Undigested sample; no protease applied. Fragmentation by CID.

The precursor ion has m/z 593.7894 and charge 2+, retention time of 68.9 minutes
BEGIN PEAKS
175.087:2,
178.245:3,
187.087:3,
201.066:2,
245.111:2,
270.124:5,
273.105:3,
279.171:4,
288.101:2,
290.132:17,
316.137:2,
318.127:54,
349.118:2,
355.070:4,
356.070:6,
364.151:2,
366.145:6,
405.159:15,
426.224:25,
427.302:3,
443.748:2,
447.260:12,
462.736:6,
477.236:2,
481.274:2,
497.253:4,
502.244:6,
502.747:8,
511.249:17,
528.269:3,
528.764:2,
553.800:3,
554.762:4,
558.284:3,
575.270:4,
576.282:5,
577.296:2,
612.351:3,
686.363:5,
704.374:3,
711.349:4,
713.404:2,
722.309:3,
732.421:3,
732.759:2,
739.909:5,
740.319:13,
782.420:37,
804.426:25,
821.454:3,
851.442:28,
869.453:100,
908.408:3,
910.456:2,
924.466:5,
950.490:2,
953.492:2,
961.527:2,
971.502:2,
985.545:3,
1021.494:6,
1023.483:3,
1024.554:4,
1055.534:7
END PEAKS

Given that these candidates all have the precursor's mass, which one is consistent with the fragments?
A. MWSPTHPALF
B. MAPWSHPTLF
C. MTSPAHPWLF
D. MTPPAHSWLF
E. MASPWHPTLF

Option A, MWSPTHPALF.

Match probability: 0.99
Ions assigned: y8 = 869.453, b2 = 318.127, y7 = 782.420, y8-18 = 851.442, y8-18^2 = 426.224, a2 = 290.132, b9^2 = 511.249, b3 = 405.159, b6 = 740.319, y4 = 447.260, y9 = 1055.534, b9 = 1021.494, b9-18^2 = 502.244, y2 = 279.171, y9^2 = 528.269, b8 = 908.408, b6-18 = 722.309